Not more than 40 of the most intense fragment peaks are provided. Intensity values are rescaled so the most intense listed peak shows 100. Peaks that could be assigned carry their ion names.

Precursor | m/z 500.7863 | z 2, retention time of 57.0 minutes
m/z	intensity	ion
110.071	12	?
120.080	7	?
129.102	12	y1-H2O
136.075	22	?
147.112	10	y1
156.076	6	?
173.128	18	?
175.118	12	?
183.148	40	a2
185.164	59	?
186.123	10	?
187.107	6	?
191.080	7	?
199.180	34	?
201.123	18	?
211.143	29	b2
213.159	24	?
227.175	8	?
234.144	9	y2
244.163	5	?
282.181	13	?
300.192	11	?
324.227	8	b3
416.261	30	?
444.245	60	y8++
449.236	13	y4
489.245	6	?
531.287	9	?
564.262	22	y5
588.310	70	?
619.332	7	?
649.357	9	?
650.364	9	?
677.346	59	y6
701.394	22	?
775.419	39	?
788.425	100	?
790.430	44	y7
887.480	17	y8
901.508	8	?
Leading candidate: LPLLDTNSK
Confidence: 0.99
Monoisotopic mass: 999.5601 Da | Precursor error: -2.0 ppm | Source protein: Maestro heat-like repeat-containing protein family member 1 (MROH1, Q8NDA8)
Likely co-fragmented peptide: VLSIGDGIAR (2+), giving y1 at 175.118; b2 at 213.159; b3 at 300.192; y4 at 416.261; y5 at 531.287; y6 at 588.310; y7 at 701.394; y8 at 788.425; y9 at 901.508

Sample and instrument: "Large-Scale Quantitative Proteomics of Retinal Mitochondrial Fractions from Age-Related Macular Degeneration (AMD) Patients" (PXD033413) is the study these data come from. Species of origin: Homo sapiens. Sample conditions: material: retinal pigment epithelium, organelle-enriched fraction; clinical group: no AMD (Minnesota Grading System stage 1). Proteolysis: trypsin. The measurements were made on Orbitrap Fusion Lumos.